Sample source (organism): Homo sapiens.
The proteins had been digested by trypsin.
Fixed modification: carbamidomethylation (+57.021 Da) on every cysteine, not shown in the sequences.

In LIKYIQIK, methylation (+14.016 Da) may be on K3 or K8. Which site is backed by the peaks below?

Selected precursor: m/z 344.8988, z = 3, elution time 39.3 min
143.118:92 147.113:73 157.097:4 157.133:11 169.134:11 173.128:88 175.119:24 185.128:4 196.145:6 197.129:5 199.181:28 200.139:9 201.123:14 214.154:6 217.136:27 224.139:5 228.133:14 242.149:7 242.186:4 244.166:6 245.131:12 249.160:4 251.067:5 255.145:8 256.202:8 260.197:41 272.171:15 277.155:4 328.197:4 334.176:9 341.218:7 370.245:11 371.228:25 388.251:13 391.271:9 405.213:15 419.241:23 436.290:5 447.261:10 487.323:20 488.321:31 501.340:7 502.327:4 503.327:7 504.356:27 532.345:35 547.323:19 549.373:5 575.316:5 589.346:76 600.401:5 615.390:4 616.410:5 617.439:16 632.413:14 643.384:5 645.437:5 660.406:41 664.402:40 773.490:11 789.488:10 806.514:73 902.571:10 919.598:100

The modification lies on K3, hence LIK[Methyl]YIQIK. Supporting ion data: y1 at 147.113, y2 at 260.197 and y5 at 664.402. Fit: K3, not K8.

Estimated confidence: 90%
Fragment ions: 147.113 -> y1, 260.197 -> y2, 501.340 -> y4, 664.402 -> y5, 806.514 -> y6, 919.598 -> y7, 532.345 -> b4, 645.437 -> b5, 773.490 -> b6, 242.186 -> y2-18, 370.245 -> y3-18, 371.228 -> y3-17, 789.488 -> y6-17, 902.571 -> y7-17, 199.181 -> a2, 504.356 -> a4, 617.439 -> a5, 405.213 -> int. YIQ, 547.323 -> int. K[Methyl]YIQ